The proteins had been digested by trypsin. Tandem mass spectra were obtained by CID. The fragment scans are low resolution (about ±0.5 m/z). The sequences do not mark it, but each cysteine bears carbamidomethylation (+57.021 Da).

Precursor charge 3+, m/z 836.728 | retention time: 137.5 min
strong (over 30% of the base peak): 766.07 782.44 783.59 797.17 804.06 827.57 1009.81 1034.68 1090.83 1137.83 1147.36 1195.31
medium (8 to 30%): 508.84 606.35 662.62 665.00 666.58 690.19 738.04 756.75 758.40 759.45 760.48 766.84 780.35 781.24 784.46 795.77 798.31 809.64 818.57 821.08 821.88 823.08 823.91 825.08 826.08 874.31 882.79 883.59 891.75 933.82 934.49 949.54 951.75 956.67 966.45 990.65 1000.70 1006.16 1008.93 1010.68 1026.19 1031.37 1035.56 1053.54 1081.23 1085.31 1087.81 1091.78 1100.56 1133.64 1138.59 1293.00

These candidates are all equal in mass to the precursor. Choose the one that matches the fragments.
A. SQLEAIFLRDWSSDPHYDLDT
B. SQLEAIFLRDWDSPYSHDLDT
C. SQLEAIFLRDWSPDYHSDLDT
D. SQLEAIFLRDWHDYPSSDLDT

The peptide is SQLEAIFLRDWDSPYSHDLDT (B).

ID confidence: confident, 99%
Assigned peaks:
m/z 1147.36: y19^2
m/z 1137.83: b19^2
m/z 1195.31: b20^2
m/z 1090.83: y18^2
m/z 1034.68: y9
m/z 797.17: b20^3
m/z 804.06: y13^2
m/z 1026.19: y17^2
m/z 990.65: y16^2
m/z 738.04: b12^2
m/z 1081.23: b18^2
m/z 1035.56: y9 13C